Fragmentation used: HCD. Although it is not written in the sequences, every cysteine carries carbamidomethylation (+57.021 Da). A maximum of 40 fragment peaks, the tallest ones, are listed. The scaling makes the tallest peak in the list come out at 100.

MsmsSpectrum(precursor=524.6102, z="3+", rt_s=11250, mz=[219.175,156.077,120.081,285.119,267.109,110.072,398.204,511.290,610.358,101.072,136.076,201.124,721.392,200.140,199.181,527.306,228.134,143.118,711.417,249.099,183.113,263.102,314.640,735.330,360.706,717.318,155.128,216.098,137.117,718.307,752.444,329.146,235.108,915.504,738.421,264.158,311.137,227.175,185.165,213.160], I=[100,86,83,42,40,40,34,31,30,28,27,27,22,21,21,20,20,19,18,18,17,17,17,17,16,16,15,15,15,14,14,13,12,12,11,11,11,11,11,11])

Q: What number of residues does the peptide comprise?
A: 14 residues in total.

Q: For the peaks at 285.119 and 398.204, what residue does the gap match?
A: A gap of 113.085 fits leucine or isoleucine (L/I), residue mass 113.084.

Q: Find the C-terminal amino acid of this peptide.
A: That is histidine (H).

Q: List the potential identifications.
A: FDVNTSAVQVLIEH, probability 0.99

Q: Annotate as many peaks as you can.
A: 101.07: immonium Q; 110.07: immonium H; 120.08: immonium F; 156.08: y1; 185.17: VL-CO internal; 199.18: LI-CO internal; 200.14: VQ-CO internal; 213.16: VL internal; 216.10: NT internal; 227.18: LI internal; 228.13: VQ internal; 235.11: a2; 263.10: b2; 267.11: y2-H2O; 285.12: y2; 329.15: DVN internal; 360.71: y6-H2O^2; 398.20: y3; 511.29: y4; 610.36: y5; 717.32: b7-H2O; 718.31: b7-NH3; 721.39: y6-NH3; 735.33: b7; 738.42: y6

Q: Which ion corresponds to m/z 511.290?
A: The peak at m/z 511.290 belongs to y4, i.e. the last 4 residues (LIEH), charge 1+.

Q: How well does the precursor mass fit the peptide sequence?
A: Since the calculated m/z is 524.6070, the error works out to +6.1 ppm.

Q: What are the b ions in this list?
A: b2 and b7.